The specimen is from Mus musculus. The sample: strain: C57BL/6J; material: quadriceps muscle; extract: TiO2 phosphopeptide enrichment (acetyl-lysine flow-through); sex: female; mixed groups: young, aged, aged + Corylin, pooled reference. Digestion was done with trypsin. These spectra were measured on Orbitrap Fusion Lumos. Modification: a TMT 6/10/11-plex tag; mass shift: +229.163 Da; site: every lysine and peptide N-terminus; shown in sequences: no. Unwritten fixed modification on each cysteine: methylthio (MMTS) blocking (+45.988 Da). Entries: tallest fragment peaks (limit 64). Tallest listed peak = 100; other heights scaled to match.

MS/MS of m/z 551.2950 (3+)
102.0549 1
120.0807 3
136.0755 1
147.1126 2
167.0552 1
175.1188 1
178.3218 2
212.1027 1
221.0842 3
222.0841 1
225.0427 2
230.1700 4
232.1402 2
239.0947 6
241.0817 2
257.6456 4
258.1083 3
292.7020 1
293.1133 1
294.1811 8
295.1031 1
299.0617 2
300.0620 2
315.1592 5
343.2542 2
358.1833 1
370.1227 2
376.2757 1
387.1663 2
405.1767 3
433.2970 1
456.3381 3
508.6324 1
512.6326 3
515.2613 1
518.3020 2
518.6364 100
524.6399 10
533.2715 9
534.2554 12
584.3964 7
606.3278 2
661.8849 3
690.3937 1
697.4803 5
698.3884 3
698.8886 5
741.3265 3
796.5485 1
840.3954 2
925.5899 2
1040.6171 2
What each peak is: 175.1188 y1, 232.1402 y2, 343.2542 b1, 456.3381 b2, 584.3964 b3, 697.4803 b4, 796.5485 b5, 925.5899 b6, 1040.6171 b7, 358.1833 y4-H3PO4, 257.6456 y5-H3PO4++, 315.1592 y6-H3PO4++, 606.3278 y11-H3PO4++, 661.8849 b10-H3PO4++, 690.3937 b11-H3PO4++, 518.6364 prec-H3PO4+++, 102.0549 immonium E, 230.1700 cleaved tag
What it could be:
1) LLQLVEDRGS[Phospho]GR (0.99)
Monoisotopic mass: 1650.8657 Da
Error: -1.5 ppm
Intensity explained: 59%
Bonds covered: 9 of 11
Protein match: Probable ATP-dependent RNA helicase DDX5 (Ddx5, Q61656)
Location: 471-482
Protein's organism: Mus musculus
Residues the ladder does not order: R8-S10